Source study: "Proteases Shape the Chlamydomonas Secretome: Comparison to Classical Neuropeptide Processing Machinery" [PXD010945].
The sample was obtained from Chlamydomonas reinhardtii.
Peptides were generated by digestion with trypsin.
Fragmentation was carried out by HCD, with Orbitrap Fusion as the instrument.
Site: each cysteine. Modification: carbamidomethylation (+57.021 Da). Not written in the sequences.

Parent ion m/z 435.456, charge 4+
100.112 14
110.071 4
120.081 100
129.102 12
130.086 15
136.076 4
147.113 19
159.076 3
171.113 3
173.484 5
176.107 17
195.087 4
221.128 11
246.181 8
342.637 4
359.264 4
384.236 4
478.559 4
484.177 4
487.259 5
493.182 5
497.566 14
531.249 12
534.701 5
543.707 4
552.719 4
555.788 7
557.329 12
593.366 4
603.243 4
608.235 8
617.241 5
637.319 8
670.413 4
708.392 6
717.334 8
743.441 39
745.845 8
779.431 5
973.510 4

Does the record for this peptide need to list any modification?
None.

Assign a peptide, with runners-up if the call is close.
FTGCYHGHADSFLVK
Confidence: 0.99
Lower-ranked matches: none in contention

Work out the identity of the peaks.
120.081 -> immonium F | 147.113 -> y1 | 130.086 -> y1-NH3 | 497.566 -> y13 3+ | 531.249 -> y14 3+ | 129.102 -> y1-H2O | 221.128 -> a2 | 608.235 -> b11-H2O 2+ | 246.181 -> y2 | 637.319 -> y11 2+ | 745.845 -> y13 2+ | 717.334 -> y12 2+ | 555.788 -> y10 2+ | 708.392 -> y6 | 487.259 -> y9 2+ | 617.241 -> b11 2+ | 779.431 -> y7 | 136.076 -> immonium Y | 593.366 -> y5 | 110.071 -> immonium H | 973.510 -> y9 | 478.559 -> y12 3+ | 359.264 -> y3 | 195.087 -> int. HG | 159.076 -> int. TG